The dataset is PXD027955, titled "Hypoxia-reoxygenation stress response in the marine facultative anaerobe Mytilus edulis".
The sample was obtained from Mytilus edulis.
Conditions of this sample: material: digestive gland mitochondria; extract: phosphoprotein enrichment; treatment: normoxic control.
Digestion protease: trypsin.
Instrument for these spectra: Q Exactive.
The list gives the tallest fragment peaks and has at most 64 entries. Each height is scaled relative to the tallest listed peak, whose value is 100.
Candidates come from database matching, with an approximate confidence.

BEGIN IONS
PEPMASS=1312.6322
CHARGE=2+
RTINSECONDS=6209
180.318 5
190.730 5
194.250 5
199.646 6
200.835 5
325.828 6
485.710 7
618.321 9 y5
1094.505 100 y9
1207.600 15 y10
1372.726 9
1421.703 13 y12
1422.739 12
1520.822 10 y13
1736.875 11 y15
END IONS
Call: ETWDNKNSEVTLIPTYDNDTLR
P(correct): 0.90
Calculated mass: 2623.2402 Da; Error: +3.7 ppm; Matched intensity: 73%; Bond coverage: 6 of 21; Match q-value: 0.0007; Taxon: Mytilus edulis; Order taken from the database: E1-N7, S8-E9, T11-L12, P14-D17, N18-R22